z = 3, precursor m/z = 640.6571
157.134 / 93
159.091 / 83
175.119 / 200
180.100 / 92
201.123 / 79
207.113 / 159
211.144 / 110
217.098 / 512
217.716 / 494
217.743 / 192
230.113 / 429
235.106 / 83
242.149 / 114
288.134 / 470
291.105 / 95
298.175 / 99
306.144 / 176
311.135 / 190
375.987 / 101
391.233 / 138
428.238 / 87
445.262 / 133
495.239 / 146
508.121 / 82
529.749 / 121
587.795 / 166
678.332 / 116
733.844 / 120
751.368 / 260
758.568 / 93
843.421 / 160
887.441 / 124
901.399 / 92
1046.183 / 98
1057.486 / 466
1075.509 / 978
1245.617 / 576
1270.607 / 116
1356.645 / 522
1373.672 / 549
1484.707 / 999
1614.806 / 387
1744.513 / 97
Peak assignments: 175.119 y1+; 207.113 a2+; 217.098 b2-H2O+; 235.106 b2+; 242.149 LQ internal; 288.134 b3-H2O+; 298.175 VPT internal; 306.144 b3+; 428.238 y3-NH3+; 445.262 y3+; 529.749 y9-NH3++; 587.795 y10++; 678.332 y12-H2O++; 751.368 y13++; 843.421 y15++; 1057.486 y9-H2O+; 1075.509 y9+; 1245.617 y11+; 1356.645 y12-NH3+; 1373.672 y12+; 1484.707 y13-NH3+; 1614.806 y14+
Putative peptide: FSALQQAVPTESTDNRR (99%)
Precursor error: -0.1 ppm
Share of listed intensity explained: 71%
Bonds covered: 9 of 16
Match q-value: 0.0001
Taxon: Homo sapiens

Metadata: The specimen is from Homo sapiens. Sample details: material: cells; extract: streptavidin pull-down of biotinylated proteins. Proteolysis was carried out with trypsin. The instrument was Q Exactive HF. Fragments with a clear isotope pattern were recalculated as singly charged ions.